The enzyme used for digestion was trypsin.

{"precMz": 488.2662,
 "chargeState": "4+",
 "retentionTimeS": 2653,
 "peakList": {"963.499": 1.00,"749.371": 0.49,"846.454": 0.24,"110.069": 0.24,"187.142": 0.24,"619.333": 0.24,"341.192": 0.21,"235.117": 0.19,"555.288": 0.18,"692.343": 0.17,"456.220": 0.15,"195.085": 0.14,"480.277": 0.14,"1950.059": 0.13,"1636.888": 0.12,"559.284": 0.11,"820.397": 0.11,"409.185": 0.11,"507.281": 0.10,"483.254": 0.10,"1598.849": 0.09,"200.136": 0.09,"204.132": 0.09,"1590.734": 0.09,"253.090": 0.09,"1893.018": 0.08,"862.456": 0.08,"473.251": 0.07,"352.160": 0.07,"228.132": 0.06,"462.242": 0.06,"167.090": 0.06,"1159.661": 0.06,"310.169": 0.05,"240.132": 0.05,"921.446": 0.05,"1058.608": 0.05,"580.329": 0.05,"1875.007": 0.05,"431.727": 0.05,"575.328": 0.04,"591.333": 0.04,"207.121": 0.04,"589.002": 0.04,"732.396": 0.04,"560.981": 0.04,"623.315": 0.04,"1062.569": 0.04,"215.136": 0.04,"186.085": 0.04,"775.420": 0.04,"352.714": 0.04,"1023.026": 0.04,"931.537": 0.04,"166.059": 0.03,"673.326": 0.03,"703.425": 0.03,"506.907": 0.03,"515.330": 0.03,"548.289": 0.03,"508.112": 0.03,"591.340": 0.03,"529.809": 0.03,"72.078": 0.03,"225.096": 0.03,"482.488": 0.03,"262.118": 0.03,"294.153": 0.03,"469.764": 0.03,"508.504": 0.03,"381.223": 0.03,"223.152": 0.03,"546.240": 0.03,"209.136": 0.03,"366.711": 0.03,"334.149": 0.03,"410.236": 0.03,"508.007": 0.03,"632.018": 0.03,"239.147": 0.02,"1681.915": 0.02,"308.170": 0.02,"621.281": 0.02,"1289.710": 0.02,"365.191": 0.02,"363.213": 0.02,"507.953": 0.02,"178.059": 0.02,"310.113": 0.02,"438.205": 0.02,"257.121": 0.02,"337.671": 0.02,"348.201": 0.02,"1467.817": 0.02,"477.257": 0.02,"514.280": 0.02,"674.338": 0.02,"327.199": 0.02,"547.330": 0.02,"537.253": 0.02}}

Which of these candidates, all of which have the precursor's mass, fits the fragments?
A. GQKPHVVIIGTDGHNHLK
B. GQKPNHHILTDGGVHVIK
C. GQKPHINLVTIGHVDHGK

GQKPHINLVTIGHVDHGK, option C. Ion matches (b and y): 7 for A, 4 for B and 17 for C.

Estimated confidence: 90%
Marked peaks:
110.07,imm H
186.09,b2+
195.09,GH internal
204.13,y2+
228.13,IN internal
235.12,PH internal
294.15,GHV internal
308.17,IGH internal
310.11,DHG internal
327.20,NLV internal
337.67,y6-H2O++
341.19,y3+
348.20,PHI internal
352.16,HVD internal
363.21,KPH internal
365.19,HIN internal
409.19,GHVD internal
431.73,y8++
438.21,y4-H2O+
456.22,y4+
462.24,PHIN internal
473.25,y9-H2O++
548.29,b5+
555.29,y5+
575.33,PHINL internal
589.00,y16+++
674.34,y6-H2O+
692.34,y6+
749.37,y7+
775.42,b7+
862.46,y8+
963.50,y9+
1062.57,y10+
1289.71,y12+
1636.89,y15+
1875.01,y17-H2O+
1893.02,y17+
1950.06,parent+